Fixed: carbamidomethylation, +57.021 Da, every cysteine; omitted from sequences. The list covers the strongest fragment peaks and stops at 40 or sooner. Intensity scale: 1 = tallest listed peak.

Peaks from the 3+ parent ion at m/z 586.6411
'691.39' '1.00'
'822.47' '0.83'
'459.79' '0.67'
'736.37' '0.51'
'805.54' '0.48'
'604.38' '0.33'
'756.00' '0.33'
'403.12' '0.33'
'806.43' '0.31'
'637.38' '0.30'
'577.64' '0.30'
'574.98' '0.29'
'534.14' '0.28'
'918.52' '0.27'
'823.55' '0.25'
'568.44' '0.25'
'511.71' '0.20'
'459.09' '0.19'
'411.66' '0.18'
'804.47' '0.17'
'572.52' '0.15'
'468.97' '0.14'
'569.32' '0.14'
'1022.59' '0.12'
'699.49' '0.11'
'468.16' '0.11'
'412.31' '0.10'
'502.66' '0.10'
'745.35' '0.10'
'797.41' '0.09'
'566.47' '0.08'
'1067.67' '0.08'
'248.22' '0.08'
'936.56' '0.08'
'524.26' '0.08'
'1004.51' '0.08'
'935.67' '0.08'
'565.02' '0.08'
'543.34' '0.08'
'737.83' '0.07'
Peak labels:
ion	m/z
y2	248.22
y5	604.38
y6	691.39
y7	822.47
y7^2	411.66
y8	935.67
y8^2	468.16
y9	1022.59
y9^2	511.71
b4	524.26
b5	637.38
b6	736.37
b8	936.56
b8^2	468.97
b9	1067.67
b9^2	534.14
b12^2	699.49
b13^2	756.00
y7-18	804.47
y9-18	1004.51
b14-18^2	797.41
b8-18 or y8-17	918.52
Best match: [Carbamyl]-HLTEIVSLMSDQLTK, likely

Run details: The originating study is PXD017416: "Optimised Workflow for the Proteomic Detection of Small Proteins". Organism of origin: Bacillus subtilis subsp. subtilis str. 168. Experimental condition: strain: 168 trp+; material: cells; extract: Lys-C digest; method: LTQ Orbitrap Elite, CID. Fragmentation was carried out by CID. Fragments were measured at unit resolution, so match them within 0.5 m/z.